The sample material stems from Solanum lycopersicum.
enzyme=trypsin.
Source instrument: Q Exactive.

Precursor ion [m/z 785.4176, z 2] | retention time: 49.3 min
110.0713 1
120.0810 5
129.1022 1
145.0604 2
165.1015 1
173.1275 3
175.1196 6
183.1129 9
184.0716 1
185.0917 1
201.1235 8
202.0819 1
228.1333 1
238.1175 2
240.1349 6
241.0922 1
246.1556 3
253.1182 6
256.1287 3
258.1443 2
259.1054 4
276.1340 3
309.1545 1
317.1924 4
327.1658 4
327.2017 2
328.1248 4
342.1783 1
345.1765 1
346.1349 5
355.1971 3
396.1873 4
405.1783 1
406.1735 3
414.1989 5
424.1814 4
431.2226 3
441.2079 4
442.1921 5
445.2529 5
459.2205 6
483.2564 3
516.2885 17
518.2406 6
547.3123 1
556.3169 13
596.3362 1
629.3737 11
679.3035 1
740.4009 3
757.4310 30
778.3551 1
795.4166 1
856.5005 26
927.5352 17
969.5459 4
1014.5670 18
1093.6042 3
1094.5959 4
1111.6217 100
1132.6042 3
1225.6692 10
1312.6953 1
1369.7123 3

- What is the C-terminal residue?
  R, that is, arginine.

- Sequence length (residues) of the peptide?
  Number of residues: 16.

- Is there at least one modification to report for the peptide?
  No reportable modification.

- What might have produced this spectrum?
  1. LSGSNPSAVQIAQAAR - 0.99

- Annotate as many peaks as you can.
  145.0604	internal SG
173.1275	a2
175.1196	y1
183.1129	b2-H2O
184.0716	internal SN-H2O
185.0917	internal PS
201.1235	b2
202.0819	internal SN
228.1333	internal VQ
238.1175	internal PSA-H2O
240.1349	b3-H2O
241.0922	internal GSN-H2O
246.1556	y2
256.1287	internal PSA
258.1443	b3
259.1054	internal GSN
317.1924	y3
327.1658	b4-H2O
342.1783	internal AQAA
345.1765	b4
346.1349	internal SGSN
355.1971	internal PSAV
431.2226	a5
441.2079	b5-H2O
442.1921	b5-NH3
445.2529	y4
459.2205	b5
483.2564	internal PSAVQ
516.2885	y5
547.3123	y11-H2O++
556.3169	y11++
596.3362	internal PSAVQI
629.3737	y6
740.4009	y7-NH3
757.4310	y7
856.5005	y8
927.5352	y9
1014.5670	y10
1093.6042	y11-H2O
1094.5959	y11-NH3
1111.6217	y11
1225.6692	y12
1312.6953	y13
1369.7123	y14

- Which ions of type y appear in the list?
  y1, y2, y3, y4, y5, y6, y7, y8, y9, y10, y11, y12, y13 and y14.

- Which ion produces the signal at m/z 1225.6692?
  The ion observed at m/z 1225.6692 is y12. It represents the last 12 residues (NPSAVQIAQAAR), charge 1+.